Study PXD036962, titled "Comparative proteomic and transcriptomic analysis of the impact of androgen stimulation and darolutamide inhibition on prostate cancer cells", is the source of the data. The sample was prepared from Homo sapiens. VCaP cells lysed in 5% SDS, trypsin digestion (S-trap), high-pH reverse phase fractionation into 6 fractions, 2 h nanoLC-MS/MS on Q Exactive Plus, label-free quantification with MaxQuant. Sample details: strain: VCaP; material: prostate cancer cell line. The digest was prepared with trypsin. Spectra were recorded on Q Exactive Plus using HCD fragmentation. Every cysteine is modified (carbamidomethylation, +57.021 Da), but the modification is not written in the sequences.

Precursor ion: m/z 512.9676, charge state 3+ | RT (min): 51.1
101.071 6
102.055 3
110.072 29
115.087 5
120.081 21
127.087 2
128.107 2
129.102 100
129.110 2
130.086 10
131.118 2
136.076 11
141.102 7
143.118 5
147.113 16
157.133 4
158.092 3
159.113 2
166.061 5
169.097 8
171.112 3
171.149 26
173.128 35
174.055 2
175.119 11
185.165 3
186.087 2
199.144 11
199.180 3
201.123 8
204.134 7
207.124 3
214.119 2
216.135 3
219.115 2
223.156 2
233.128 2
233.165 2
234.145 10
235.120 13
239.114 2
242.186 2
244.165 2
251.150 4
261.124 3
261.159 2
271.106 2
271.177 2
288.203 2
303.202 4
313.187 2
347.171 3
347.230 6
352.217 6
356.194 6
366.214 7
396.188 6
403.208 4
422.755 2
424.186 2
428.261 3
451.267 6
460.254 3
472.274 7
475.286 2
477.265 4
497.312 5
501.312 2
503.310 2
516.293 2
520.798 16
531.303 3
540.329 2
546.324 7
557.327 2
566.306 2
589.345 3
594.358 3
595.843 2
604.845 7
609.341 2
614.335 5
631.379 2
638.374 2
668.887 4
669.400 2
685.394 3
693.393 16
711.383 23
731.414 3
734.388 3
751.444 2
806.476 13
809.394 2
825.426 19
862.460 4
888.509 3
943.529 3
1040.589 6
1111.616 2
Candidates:
1) SLKPAPHLFAQLSK	99%
Modified residues: none | Calculated mass: 1535.8824 Da | Mass error: -0.9 ppm | Intensity explained: 55% | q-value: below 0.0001 | Protein: CCR4-NOT transcription complex subunit 1 (CNOT1, A5YKK6) | Position in protein: 104-117 | Observed mass: 1535.881 Da
Fragment ions: {"129.102": "y1-18", "173.128": "a2", "110.072": "imm H", "120.081": "imm F", "520.798": "y9^2", "693.393": "y6", "147.113": "y1", "806.476": "y7", "234.145": "y2", "130.086": "y1-17", "201.123": "b2", "472.274": "y8^2", "546.324": "y5", "366.214": "b7^2", "604.845": "y11^2", "1040.589": "y9", "347.230": "y3", "101.071": "imm Q", "497.312": "b5", "403.208": "int(PAPH)", "668.887": "y12^2", "943.529": "y8", "216.135": "y2-18", "347.171": "int(FAQ)", "594.358": "b6", "731.414": "b7", "460.254": "int(LFAQ)", "313.187": "int(AQL)", "516.293": "int(PAPHL)", "566.306": "int(PHLFA)", "422.755": "b8^2", "1111.616": "y10", "595.843": "b11^2", "475.286": "y4"}